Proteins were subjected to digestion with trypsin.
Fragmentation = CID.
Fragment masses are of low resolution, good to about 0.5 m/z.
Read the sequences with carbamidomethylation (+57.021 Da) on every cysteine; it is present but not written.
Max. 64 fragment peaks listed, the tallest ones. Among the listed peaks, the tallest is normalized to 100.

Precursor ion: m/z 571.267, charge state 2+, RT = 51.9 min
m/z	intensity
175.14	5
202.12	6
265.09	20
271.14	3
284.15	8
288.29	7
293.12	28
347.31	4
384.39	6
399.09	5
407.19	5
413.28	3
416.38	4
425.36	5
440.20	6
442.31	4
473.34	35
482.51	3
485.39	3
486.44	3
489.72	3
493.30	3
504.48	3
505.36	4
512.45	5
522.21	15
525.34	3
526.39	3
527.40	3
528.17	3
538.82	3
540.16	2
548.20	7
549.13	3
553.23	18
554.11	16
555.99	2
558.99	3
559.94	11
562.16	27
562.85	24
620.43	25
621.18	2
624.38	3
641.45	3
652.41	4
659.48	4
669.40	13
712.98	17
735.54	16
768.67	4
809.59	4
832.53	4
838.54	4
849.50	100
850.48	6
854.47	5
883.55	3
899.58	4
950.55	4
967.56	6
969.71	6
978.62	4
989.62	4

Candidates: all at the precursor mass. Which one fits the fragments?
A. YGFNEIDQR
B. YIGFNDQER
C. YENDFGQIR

C, YENDFGQIR. Matches among the b and y ions: 5 for A, 5 for B and 16 for C.

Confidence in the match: confident
What each peak is:
m/z 849.50: y7
m/z 473.34: y4
m/z 293.12: b2
m/z 562.16: precursor-H2O++
m/z 620.43: y5
m/z 265.09: a2
m/z 735.54: y6
m/z 522.21: b4
m/z 669.40: b5
m/z 288.29: y2
m/z 850.48: y7 13C
m/z 967.56: b8
m/z 175.14: y1
m/z 407.19: b3
m/z 854.47: b7
m/z 978.62: y8
m/z 832.53: y7-NH3
m/z 950.55: b8-NH3
m/z 416.38: y3